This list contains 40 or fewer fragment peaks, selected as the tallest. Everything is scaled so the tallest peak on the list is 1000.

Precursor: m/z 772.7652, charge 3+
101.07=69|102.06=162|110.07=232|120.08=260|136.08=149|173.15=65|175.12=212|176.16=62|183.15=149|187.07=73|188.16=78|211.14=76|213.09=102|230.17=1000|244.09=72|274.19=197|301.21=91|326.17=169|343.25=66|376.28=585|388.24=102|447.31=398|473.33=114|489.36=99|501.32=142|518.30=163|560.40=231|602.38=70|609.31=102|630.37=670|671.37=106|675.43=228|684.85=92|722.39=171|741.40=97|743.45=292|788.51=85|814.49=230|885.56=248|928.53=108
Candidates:
1. (tmt)-ASIEIANESGETPLDIAK(tmt)	0.99
Mods: a TMT 6/10/11-plex tag on the N-terminus and a TMT 6/10/11-plex tag on K18 | Elemental formula: C95[13C]8H172N22[15N]2O35 | Theoretical neutral mass: 2315.2626 Da | Backbone bonds with an ion: 13 of 17 | Neutral mass: 2315.274 Da
Ion assignments:
- 102.06: imm(E)
- 183.15: int. PL-CO
- 187.07: int. GE
- 211.14: int. PL
- 230.17: whole tag
- 244.09: int. NE
- 301.21: b1
- 326.17: int. PLD
- 376.28: y1
- 388.24: b2
- 447.31: y2
- 473.33: a3
- 501.32: b3
- 560.40: y3
- 602.38: a4
- 630.37: b4
- 675.43: y4
- 743.45: b5
- 788.51: y5
- 814.49: b6
- 885.56: y6
- 928.53: b7

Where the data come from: The sample is from Mus musculus. Sample details: material: skeletal muscle. Digest: trypsin. Instrument for these spectra: Q Exactive HF.